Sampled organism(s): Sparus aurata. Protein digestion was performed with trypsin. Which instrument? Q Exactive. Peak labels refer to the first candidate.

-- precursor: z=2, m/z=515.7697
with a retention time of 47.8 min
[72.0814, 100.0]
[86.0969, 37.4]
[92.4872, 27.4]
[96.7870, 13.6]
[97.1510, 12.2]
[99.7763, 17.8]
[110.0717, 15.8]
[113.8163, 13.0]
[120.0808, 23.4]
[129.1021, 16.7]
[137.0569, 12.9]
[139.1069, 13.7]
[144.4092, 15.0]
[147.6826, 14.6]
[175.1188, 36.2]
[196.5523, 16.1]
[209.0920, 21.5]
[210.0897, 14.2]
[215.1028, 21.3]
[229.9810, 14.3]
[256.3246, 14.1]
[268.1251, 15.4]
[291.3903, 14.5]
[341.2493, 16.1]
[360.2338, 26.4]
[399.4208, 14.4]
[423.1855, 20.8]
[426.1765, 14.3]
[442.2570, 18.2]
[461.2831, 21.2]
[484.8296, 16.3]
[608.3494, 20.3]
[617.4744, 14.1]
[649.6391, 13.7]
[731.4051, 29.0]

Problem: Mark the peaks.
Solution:
  72.0814 immonium V
  120.0808 immonium F
  175.1188 y1
  209.0920 b2
  360.2338 y3
  423.1855 b4
  461.2831 y4
  608.3494 y5

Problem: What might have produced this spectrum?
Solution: (pyro)-QPVDFTGKR (confident, 99%)